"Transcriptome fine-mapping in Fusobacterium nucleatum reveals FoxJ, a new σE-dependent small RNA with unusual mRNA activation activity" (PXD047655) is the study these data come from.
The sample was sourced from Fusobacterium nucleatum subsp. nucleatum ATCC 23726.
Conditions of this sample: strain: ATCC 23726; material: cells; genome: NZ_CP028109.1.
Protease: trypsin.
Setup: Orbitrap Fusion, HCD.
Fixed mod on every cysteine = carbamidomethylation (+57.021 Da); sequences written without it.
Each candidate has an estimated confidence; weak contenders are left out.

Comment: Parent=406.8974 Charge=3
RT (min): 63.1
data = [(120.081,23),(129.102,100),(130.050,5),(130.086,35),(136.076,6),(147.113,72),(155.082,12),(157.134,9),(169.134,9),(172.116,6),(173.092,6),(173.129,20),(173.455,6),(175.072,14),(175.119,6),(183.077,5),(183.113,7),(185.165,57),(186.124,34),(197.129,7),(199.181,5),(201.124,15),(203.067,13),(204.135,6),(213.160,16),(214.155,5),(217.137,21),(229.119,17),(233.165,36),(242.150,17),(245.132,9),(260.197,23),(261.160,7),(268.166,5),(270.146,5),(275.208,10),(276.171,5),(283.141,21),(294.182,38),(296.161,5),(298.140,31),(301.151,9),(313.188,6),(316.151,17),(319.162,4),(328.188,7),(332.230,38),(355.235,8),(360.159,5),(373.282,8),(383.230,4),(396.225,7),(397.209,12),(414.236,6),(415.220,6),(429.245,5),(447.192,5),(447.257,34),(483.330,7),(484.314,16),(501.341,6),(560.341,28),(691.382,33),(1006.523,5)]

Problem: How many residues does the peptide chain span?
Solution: Residues: 11.

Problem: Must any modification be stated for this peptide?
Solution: Yes. Modification list: deamidation on N3.

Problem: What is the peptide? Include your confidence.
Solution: VIN(deam)SIMLDGKK
Probability: 0.98

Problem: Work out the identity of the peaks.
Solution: 147.113 [y1], 275.208 [y2], 332.230 [y3], 447.257 [y4], 560.341 [y5], 691.382 [y6], 1006.523 [y9], 213.160 [b2], 328.188 [b3], 415.220 [b4], 129.102 [y1-18], 130.086 [y1-17], 429.245 [y4-18], 397.209 [b4-18], 185.165 [a2], 298.140 [int. IN(deam)S-18], 301.151 [int. DGK], 316.151 [int. IN(deam)S], 360.159 [int. MLD], 414.236 [int. LDGK], 447.192 [int. N(deam)SIM]

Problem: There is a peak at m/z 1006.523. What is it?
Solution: m/z 1006.523 is due to y9, that is, the last 9 residues (NSIMLDGKK), charge 1+.